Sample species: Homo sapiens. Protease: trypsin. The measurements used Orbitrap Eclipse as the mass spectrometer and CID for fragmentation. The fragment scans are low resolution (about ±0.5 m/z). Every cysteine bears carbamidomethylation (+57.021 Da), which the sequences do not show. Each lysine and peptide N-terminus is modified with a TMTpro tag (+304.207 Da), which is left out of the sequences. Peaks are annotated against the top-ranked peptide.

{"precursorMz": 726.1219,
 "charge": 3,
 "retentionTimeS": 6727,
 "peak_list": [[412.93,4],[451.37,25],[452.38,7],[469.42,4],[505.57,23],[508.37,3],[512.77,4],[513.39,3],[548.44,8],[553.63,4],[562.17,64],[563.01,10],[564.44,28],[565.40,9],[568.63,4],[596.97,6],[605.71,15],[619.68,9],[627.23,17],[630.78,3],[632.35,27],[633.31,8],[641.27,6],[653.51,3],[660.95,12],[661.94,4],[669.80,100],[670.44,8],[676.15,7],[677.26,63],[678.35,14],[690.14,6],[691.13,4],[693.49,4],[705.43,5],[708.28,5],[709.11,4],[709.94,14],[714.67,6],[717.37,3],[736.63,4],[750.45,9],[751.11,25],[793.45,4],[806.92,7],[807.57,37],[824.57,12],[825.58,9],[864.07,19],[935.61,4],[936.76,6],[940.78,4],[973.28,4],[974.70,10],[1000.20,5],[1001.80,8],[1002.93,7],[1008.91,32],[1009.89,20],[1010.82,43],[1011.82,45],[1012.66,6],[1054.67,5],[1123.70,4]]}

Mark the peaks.
* 451.37 = y1
* 452.38 = y1 M+1
* 562.17 = b5^2
* 564.44 = y2
* 565.40 = y2 M+1
* 619.68 = b6^2
* 677.26 = y9^2 or b7^2
* 750.45 = b8^2
* 824.57 = y4 or b2
* 1123.70 = b5

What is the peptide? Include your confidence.
SKISVNDFIIK
Est. probability: 99%

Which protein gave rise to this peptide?
Dihydrolipoyllysine-residue acetyltransferase component of pyruvate dehydrogenase complex, mitochondrial (DLAT, P10515), residues 472 to 482.

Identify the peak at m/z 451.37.
What appears at m/z 451.37 is y1, namely the last residue (K), charge 1+.

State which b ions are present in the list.
b5, b6 and b8.